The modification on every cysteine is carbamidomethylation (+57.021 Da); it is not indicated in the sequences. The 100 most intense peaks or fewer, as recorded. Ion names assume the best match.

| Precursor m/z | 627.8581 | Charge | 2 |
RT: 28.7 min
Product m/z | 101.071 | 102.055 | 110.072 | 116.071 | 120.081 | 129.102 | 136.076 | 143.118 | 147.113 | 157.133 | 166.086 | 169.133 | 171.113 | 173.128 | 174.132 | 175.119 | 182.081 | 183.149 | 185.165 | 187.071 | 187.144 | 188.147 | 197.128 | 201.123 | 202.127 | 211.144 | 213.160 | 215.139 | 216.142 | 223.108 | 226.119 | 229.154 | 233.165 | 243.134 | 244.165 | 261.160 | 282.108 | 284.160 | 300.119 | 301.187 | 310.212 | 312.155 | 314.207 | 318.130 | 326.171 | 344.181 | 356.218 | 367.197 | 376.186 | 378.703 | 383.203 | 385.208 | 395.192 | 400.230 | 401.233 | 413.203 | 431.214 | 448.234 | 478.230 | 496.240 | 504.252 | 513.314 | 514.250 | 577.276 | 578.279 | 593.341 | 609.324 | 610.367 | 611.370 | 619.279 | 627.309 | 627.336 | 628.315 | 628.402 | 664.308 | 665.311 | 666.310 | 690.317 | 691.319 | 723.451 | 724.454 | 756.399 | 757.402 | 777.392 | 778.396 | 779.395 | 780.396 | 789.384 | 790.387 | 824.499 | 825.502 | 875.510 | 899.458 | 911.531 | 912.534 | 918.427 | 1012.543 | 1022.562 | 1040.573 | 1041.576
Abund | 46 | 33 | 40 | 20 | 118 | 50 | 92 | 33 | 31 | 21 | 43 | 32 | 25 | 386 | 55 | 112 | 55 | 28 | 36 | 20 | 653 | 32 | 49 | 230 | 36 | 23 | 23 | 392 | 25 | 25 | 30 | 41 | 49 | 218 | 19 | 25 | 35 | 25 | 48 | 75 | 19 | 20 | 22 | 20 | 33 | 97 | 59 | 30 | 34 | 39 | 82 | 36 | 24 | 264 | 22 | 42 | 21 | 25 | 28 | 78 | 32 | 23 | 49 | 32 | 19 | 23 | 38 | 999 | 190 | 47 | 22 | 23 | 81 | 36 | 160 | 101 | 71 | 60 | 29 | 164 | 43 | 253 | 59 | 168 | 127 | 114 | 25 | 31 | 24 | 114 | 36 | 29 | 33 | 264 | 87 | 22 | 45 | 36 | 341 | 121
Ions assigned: {"175.119": "y1", "400.230": "y3", "513.314": "y4", "610.367": "y5", "723.451": "y6", "824.499": "y7", "911.531": "y8", "1040.573": "y9", "215.139": "b2", "344.181": "b3", "431.214": "b4", "383.203": "y3-NH3", "593.341": "y5-NH3", "1022.562": "y9-H2O", "197.128": "b2-H2O", "326.171": "b3-H2O", "413.203": "b4-H2O", "514.250": "b5-H2O", "187.144": "a2", "183.149": "internal-LP-CO", "211.144": "internal-LP", "226.119": "internal-PQ", "243.134": "internal-LE", "300.119": "internal-EST-H2O", "318.130": "internal-EST", "101.071": "imm Q", "102.055": "imm E", "188.147": "a2 iso1", "216.142": "b2 iso1", "401.233": "y3 iso1", "611.370": "y5 iso1", "724.454": "y6 iso1", "825.502": "y7 iso1", "912.534": "y8 iso1", "1041.576": "y9 iso1"}
Putative peptide: TLESTLPIPQR
Reliability: 99%
Molecular formula: C55H95N15O18
Monoisotopic mass: 1253.6980 Da
Mass error: +2.9 ppm
Matched intensity: 56%
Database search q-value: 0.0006
Observed mass: 1253.702 Da

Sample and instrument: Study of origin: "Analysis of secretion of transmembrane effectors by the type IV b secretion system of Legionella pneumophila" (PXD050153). Source organism: Legionella pneumophila. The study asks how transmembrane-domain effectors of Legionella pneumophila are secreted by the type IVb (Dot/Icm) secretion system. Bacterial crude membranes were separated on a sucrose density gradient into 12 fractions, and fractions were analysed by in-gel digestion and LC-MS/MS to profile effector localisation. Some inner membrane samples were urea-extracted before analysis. Proteins were cut into peptides with trypsin. Fragmentation: HCD; instrument: Q Exactive.